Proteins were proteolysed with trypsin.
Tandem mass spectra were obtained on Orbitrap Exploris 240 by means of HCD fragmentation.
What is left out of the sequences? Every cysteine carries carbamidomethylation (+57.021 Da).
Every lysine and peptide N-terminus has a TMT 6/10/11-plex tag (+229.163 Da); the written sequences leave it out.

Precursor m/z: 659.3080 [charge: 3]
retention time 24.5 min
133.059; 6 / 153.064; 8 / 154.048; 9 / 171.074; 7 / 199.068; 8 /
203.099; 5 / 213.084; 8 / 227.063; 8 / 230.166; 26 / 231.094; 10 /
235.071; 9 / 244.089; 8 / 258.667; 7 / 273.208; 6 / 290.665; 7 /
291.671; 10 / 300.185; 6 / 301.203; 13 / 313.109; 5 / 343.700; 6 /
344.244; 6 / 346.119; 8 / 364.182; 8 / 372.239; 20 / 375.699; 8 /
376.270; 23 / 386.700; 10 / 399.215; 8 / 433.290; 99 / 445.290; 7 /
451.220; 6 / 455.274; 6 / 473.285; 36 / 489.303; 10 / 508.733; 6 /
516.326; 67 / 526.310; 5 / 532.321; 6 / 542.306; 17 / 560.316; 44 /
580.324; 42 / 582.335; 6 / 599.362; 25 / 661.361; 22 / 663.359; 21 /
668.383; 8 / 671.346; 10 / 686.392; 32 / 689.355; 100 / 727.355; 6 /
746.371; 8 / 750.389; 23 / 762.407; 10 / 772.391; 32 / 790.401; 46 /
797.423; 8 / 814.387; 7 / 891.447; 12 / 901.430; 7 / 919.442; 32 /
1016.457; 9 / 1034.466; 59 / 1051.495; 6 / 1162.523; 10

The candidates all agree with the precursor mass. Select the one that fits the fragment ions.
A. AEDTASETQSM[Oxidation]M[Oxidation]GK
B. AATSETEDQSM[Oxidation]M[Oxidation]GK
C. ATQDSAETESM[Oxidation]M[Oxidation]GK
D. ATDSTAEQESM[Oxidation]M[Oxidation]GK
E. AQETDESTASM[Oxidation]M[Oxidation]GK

Choose B, AATSETEDQSM[Oxidation]M[Oxidation]GK.

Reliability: high
Assignments: y1 +K (376.270), y2 +G (433.290), y3 +M[Oxidation] (580.324), y3^2 (290.665), y4 +M[Oxidation] (727.355), y4^2 (364.182), y5 +S (814.387), b1 +A (301.203), b2 +A (372.239), b3 +T (473.285), b4 +S (560.316), b5 +E (689.355), b6 +T (790.401), b7 +E (919.442), b8 +D (1034.466), b9 +Q (1162.523), y3-64 (516.326), y3-64^2 (258.667), y4-64 (663.359), y5-64 (750.389), b3-18 (455.274), b4-18 (542.306), b5-18 (671.346), b6-18 (772.391), b7-18 (901.430), b8-18 (1016.457), a1 (273.208), a2 (344.244), a3 (445.290), a4 (532.321), a5 (661.361), a6 (762.407), a7 (891.447), int(ET-28) (203.099), int(ET-18) (213.084), int(ET) (231.094), int(SM[Oxidation]) (235.071), int(DQ) (244.089), int(TED) (346.119), cleaved tag (230.166)